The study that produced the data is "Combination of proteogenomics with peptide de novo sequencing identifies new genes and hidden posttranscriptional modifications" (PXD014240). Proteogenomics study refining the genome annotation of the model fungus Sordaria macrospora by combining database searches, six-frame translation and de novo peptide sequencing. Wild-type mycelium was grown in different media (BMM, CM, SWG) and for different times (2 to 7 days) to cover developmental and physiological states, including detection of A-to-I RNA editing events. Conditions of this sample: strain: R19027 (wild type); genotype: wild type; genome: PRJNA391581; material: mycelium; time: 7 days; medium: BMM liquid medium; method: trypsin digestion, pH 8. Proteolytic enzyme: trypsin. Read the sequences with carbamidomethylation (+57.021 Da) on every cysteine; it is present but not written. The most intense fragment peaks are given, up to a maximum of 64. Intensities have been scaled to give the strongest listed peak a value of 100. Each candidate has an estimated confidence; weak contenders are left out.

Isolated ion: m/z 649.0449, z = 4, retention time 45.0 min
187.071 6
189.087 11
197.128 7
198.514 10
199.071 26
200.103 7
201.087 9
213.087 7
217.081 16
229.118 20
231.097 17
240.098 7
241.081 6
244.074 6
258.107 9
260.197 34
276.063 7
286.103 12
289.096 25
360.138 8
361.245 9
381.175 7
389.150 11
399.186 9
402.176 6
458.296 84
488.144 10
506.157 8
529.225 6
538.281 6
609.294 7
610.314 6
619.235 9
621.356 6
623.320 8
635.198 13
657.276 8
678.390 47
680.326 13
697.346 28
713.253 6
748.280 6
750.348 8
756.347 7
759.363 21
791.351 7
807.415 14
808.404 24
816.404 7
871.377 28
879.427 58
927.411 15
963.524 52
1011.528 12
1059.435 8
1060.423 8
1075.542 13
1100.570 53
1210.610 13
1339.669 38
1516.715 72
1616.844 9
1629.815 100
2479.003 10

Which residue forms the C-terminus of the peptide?
The residue is lysine (K).

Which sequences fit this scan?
{"IDCTEESELCQQHGVEGYPTLK": 0.99}

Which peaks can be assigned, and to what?
187.071 → int. EG
189.087 → int. ES-28
199.071 → int. ES-18
213.087 → int. TE-18
217.081 → int. ES
229.118 → b2
231.097 → int. TE
260.197 → y2
276.063 → int. DC
289.096 → int. CQ
360.138 → int. TEE
361.245 → y3
389.150 → b3
458.296 → y4
506.157 → int. DCTE
619.235 → b5
621.356 → y5
678.390 → y6
748.280 → b6
750.348 → y13-17^2
807.415 → y7
963.524 → y9
1059.435 → b9-18
1100.570 → y10
1210.610 → y11-18
1339.669 → y12-17
1516.715 → y13
1629.815 → y14
Likely also present: AGEAEAQVDPVAQAM(+15.99)SDIK/3 at m/z 649.31, with b3 258.107, b6 529.225, y5 609.294, y6 680.326, b8 756.347, b9 871.377, y8 879.427, y10 1075.542